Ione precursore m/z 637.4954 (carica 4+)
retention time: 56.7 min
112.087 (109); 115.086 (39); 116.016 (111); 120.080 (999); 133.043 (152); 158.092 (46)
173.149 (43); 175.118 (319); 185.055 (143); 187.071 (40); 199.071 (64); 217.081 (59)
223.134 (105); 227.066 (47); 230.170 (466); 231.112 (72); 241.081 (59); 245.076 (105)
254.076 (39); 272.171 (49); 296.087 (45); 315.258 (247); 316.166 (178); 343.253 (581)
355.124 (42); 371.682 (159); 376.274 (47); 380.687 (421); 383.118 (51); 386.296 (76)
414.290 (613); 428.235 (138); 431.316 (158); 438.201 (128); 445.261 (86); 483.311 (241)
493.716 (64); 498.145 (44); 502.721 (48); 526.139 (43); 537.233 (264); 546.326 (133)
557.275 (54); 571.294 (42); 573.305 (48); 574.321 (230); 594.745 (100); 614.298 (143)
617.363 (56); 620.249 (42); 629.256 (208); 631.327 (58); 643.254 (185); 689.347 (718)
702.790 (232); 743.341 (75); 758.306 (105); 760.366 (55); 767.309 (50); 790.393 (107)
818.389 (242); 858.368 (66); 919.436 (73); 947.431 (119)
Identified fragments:
ion	m/z
imm(R-NH3)	112.09
imm(F)	120.08
imm(C(cam))	133.04
y1-NH3	158.09
y1	175.12
EG internal	187.07
DE-CO internal	217.08
y4(2+)	223.13
DE-H2O internal	227.07
tag ion	230.17
DE internal	245.08
a1	315.26
y6(2+)	316.17
b1	343.25
y7-H2O(2+)	371.68
y7(2+)	380.69
a2	386.30
b2	414.29
y4-NH3	428.24
y8(2+)	438.20
y4	445.26
y9-H2O(2+)	493.72
y9(2+)	502.72
y10-H3PO4(2+)	537.23
a3	546.33
y5-NH3	557.28
b3	574.32
y11-H3PO4(2+)	594.75
y6-NH3	614.30
y6	631.33
b4	689.35
y7-NH3	743.34
y7	760.37
a5	790.39
b5	818.39
y8-NH3	858.37
a6	919.44
b6	947.43
Sequences that fit:
1. [TMT6plex]-IAC[Carbamidomethyl]DEEFS[Phospho]DS[Phospho]EDEGEGGRR - 99%
Mass error: +0.6 ppm; Bonds covered: 12 of 18; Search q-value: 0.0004; Precursor neutral mass: 2545.952 Da; Order not shown by the fragments: F7-S10, G14-E15, G16-R18

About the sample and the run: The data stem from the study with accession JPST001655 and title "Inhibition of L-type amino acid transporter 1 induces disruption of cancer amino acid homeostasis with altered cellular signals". The sample under study is from Homo sapiens. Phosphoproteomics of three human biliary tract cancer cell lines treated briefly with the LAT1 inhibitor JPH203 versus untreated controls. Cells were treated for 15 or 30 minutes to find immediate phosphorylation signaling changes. Sample conditions: material: biliary tract cancer cells; strain: KKU-100; time: 15 min; extract: Fe(III)-IMAC phosphopeptide enrichment. Digest: trypsin. Tandem mass spectra were obtained on Q Exactive.